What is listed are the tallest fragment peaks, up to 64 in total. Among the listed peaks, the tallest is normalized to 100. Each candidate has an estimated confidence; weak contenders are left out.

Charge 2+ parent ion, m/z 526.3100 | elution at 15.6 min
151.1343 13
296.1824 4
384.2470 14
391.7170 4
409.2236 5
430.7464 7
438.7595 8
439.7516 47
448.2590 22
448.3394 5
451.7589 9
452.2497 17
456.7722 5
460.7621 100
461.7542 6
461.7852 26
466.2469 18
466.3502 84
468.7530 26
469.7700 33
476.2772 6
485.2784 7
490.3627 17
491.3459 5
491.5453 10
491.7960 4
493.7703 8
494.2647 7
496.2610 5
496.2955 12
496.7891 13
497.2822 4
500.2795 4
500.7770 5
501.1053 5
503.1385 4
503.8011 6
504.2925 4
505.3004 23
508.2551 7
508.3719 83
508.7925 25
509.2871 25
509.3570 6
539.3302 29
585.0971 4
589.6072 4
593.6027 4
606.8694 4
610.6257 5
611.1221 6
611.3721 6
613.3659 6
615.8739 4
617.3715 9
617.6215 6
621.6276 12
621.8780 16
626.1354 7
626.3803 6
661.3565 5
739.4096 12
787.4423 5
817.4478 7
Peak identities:
296.1824,b2-NH3
384.2470,b3
448.2590,y8^2
451.7589,b8-H2O^2
452.2497,b8-NH3^2
460.7621,b8^2
496.2610,b4-NH3
539.3302,y5
739.4096,y7
Suggested sequence: RRAEGPPRL
How sure: firm
Mods: none
Calculated monoisotopic mass: 1050.6047 Da
Protein's organism: Homo sapiens

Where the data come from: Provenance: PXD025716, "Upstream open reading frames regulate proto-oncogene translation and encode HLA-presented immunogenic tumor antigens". The sample material stems from Homo sapiens. Sample preparation did not include digestion with a protease. Spectra were acquired by CID fragmentation.